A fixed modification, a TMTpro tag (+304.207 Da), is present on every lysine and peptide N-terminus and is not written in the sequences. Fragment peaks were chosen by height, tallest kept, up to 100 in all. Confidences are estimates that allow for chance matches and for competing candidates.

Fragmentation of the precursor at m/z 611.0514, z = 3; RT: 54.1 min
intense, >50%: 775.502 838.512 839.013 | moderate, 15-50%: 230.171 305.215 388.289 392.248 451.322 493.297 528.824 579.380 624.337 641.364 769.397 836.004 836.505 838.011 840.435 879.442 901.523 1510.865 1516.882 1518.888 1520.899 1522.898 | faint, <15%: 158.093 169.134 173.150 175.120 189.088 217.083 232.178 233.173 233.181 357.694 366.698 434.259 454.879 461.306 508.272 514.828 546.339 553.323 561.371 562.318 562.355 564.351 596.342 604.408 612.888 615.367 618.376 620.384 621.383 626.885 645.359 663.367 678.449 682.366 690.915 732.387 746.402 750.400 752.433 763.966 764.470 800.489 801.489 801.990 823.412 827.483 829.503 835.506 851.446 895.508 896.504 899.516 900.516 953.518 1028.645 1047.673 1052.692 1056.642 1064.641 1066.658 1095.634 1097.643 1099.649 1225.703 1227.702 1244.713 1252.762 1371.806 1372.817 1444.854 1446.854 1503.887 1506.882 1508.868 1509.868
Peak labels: 451.322 y1, 579.380 y2, 678.449 y3, 775.502 y4, 604.408 y5²⁺, 392.248 b1, 493.297 b2, 624.337 b3, 1056.642 b4, 528.824 b4²⁺, 1252.762 b6, 626.885 b6²⁺, 690.915 b7²⁺, 561.371 y2-H2O, 562.355 y2-NH3, 618.376 b6-NH3²⁺, 596.342 a3, 1028.645 a4, 305.215 cleaved tag
Interpretation: STMKPVQK, probability 99%
Modifications: only the fixed ones; Precursor mass error: +5.7 ppm; Bond coverage: 7 of 7; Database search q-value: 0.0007; Protein match: Endoplasmic reticulum chaperone BiP (Hspa5, P20029); Organism: Mus musculus; Precursor neutral mass: 1830.132 Da; Residues the ladder does not order: none
Further peaks fit a co-eluting peptide: EQTSELASELQHR [z=3] - 175.120 y1, 553.323 y4, 562.318 b2, 663.367 b3, 682.366 y5, 750.400 b4, 769.397 y6, 840.435 y7, 879.442 b5, 953.518 y8

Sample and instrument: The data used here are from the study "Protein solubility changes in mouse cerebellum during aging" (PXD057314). Organism: Mus musculus. Experimental condition: run type: fraction series; material: cerebellum; fraction: 30. The digestion used trypsin. The instrument was Orbitrap Exploris 480, and the fragmentation method was HCD.